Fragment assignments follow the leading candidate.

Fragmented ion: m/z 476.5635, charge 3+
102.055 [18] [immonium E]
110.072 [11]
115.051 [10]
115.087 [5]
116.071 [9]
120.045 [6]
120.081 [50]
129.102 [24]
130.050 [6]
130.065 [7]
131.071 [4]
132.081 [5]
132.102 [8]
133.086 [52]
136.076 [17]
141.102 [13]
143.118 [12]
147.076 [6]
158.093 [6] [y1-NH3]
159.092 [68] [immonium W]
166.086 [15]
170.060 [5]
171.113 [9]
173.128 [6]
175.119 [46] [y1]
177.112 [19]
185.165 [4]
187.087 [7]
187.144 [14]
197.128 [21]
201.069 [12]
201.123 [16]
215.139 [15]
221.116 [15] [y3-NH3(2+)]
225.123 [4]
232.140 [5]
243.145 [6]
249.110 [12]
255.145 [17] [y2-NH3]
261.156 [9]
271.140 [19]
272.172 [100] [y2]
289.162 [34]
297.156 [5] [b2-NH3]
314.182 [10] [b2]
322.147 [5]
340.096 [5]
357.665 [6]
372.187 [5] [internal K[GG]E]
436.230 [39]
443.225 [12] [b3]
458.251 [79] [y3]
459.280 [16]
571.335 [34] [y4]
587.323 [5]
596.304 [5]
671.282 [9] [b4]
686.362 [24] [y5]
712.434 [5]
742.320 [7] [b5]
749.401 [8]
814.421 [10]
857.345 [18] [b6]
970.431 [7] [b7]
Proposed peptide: AK[GG]EC[Nethylmaleimide]ADLWPR (confidence 0.99)
Modified residues: a diglycine remnant of ubiquitin on K2 and N-ethylmaleimide on C4
Theoretical neutral mass: 1426.6663 Da
Backbone bonds with an ion: 8 of 9
Organism: Caenorhabditis elegans
Measured neutral mass: 1426.669 Da
Specificity: one end was not made by the enzyme

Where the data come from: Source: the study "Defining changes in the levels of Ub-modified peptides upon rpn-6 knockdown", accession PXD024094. Species sampled: Caenorhabditis elegans. The sample: material: whole worms; genotype: wild type; time: day 5 of adulthood; extract: diGly (K-ε-GG) peptide enrichment; treatment: rpn-6 RNAi. Digest: trypsin. The fragmentation method was HCD, and the measurements were made on Q Exactive HF.